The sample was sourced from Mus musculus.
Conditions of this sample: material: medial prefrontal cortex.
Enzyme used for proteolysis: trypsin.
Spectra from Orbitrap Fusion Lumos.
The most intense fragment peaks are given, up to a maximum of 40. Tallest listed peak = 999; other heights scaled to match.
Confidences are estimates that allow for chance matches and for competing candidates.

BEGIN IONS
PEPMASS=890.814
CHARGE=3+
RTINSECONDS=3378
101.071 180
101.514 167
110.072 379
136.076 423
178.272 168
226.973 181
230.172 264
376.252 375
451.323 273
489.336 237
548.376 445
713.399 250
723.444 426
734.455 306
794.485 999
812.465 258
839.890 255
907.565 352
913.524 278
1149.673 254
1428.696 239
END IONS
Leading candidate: (+304.21)-ALYAAILEYEQDHDWPK(+304.21)
Conf.: 99%
Competing matches: -
PTMs: a TMTpro tag on the N-terminus and a TMTpro tag on K17
Elemental formula: C112[13C]14H186N24[15N]4O35
Calculated monoisotopic mass: 2669.3986 Da
Explained intensity: 69%
Bonds covered: 9 of 16
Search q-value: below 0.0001
Protein's organism: Mus musculus
Precursor neutral mass: 2669.420 Da
Peak identities: 451.323 y1; 548.376 y2; 734.455 y3; 376.252 b1; 489.336 b2; 723.444 b4; 794.485 b5; 907.565 b6; 1149.673 b8; 101.071 immonium Q; 110.072 immonium H; 136.076 immonium Y